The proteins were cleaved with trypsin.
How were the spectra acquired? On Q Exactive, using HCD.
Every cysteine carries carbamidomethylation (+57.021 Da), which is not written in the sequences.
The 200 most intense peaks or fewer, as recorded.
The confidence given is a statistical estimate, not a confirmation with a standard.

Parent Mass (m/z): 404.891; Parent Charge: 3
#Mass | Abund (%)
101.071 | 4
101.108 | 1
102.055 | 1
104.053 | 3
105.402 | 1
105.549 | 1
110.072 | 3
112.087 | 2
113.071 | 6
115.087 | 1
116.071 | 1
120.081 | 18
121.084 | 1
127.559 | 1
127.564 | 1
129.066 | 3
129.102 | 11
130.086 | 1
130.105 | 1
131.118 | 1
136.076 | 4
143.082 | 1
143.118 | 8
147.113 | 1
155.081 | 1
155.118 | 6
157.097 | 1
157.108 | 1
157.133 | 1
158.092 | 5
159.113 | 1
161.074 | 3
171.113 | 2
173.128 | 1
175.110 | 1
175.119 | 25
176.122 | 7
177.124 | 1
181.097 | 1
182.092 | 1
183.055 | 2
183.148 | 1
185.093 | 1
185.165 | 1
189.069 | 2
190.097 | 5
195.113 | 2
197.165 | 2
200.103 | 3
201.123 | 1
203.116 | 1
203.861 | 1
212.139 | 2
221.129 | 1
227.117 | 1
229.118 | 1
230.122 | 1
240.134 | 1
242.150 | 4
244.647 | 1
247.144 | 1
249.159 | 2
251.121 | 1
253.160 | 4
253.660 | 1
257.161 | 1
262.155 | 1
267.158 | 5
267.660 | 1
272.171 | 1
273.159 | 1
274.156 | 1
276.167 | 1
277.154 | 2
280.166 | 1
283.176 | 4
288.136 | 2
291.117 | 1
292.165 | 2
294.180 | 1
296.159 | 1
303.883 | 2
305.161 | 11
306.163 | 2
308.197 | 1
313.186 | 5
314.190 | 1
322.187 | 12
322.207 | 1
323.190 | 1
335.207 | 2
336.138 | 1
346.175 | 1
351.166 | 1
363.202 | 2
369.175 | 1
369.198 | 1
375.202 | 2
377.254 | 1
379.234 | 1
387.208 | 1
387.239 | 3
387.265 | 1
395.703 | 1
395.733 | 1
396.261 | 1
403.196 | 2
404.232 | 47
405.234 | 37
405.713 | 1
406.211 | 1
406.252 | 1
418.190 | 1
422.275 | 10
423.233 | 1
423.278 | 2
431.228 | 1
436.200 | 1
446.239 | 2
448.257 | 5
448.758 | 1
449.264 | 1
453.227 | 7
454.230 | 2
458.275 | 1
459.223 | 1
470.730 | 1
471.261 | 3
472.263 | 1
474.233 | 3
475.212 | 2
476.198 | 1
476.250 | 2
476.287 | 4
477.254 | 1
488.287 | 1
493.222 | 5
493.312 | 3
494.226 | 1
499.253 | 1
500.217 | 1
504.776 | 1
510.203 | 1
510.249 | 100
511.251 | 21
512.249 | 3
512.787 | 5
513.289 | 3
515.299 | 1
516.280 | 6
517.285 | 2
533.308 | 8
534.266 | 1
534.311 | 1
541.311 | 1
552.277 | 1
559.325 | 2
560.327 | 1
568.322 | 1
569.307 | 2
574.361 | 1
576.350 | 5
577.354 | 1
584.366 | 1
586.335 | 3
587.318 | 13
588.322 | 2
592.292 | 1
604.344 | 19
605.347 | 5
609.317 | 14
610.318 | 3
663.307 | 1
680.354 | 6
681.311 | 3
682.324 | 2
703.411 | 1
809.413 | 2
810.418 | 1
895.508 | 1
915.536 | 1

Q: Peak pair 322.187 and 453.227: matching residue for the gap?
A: Taking the difference yields 131.040, in agreement with methionine (M), residue mass 131.040.

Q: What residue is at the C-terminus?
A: That is arginine (R).

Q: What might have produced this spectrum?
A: KYLQAVGMFR
ID confidence: 99%
Lower-ranked matches: none

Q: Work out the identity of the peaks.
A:
- 101.07: imm(Q)
- 101.11: a1
- 104.05: imm(M)
- 112.09: imm(R-NH3)
- 120.08: imm(F)
- 121.08: imm(F) iso1
- 129.10: int. VG-CO
- 130.11: int. VG-CO iso1
- 136.08: imm(Y)
- 143.12: int. AV-CO
- 157.10: int. VG
- 157.11: y1-H2O
- 158.09: y1-NH3
- 161.07: int. GM-CO
- 171.11: int. AV
- 175.12: y1
- 176.12: y1 iso1
- 177.12: y1 iso2
- 189.07: int. GM
- 200.10: int. QA
- 227.12: y3++
- 242.15: int. LQ
- 249.16: int. YL-CO
- 267.16: b4++
- 267.66: b4++ iso1
- 274.16: b2-H2O
- 277.15: int. YL
- 288.14: int. VGM
- 292.17: b2
- 305.16: y5++
- 313.19: int. LQA
- 314.19: int. LQA iso1
- 322.19: y2
- 323.19: y2 iso1
- 336.14: int. GMF
- 377.25: a3
- 387.24: b3-H2O
- 436.20: y3-NH3
- 446.24: b8++
- 453.23: y3
- 454.23: y3 iso1
- 476.25: int. YLQA
- 477.25: int. YLQA iso1
- 493.22: y4-NH3
- 494.23: y4-NH3 iso1
- 510.25: y4
- 511.25: y4 iso1
- 515.30: b4-H2O
- 516.28: b4-NH3
- 517.29: b4-NH3 iso1
- 533.31: b4
- 534.27: y9-NH3++
- 534.31: b4 iso1
- 576.35: a5
- 577.35: a5 iso1
- 586.34: b5-H2O
- 587.32: b5-NH3
- 588.32: b5-NH3 iso1
- 592.29: y5-NH3
- 604.34: b5
- 605.35: b5 iso1
- 609.32: y5
- 610.32: y5 iso1
- 680.35: y6
- 703.41: b6

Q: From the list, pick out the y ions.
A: y1, y2, y3, y4, y5 and y6.

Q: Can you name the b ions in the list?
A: b2, b4, b5, b6 and b8.

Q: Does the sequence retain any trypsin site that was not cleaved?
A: 1, after K1.

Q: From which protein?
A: Cytoplasmic aconitate hydratase (ACO1, P21399), residues 335 to 344.